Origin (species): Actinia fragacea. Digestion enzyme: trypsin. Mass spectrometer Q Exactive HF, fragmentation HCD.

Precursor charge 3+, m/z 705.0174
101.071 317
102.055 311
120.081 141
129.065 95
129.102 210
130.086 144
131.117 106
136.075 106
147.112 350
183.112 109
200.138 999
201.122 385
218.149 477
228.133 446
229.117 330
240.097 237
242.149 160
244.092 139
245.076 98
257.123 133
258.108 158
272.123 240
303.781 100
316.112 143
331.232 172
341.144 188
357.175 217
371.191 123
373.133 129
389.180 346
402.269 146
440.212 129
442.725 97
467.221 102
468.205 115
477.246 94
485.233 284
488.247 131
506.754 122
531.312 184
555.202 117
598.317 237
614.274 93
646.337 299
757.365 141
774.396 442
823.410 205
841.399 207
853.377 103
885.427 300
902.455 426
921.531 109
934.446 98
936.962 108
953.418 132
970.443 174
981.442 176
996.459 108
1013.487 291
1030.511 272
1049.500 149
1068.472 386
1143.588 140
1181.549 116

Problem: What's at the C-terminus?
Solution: Lysine (K).

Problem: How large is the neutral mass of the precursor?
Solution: Computed: 2112.030 Da. Method: (m/z − 1.00728) × 3.

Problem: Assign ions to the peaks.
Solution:
147.112 → y1
218.149 → y2
331.232 → y3
402.269 → y4
531.312 → y5
646.337 → y6
774.396 → y7
902.455 → y8
1030.511 → y9
1143.588 → y10
228.133 → b2
357.175 → b3
485.233 → b4
598.317 → b5
841.399 → b7
970.443 → b8
129.102 → y1-H2O
130.086 → y1-NH3
201.122 → y2-NH3
757.365 → y7-NH3
885.427 → y8-NH3
442.725 → y8-H2O 2+
1013.487 → y9-NH3
506.754 → y9-H2O 2+
934.446 → y16-H2O 2+
467.221 → b4-H2O
468.205 → b4-NH3
953.418 → b8-NH3
200.138 → a2
240.097 → internal EQ-H2O
242.149 → internal QL
244.092 → internal NE
245.076 → internal DE
257.123 → internal QQ
258.108 → internal EQ
316.112 → internal DEA
371.191 → internal IEQ
373.133 → internal NEE
101.071 → immonium Q
102.055 → immonium E

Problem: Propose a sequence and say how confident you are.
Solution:
#1 NIEQLNEELQQQDEAIAK	99%

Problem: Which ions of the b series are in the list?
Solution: b2, b3, b4, b5, b7 and b8.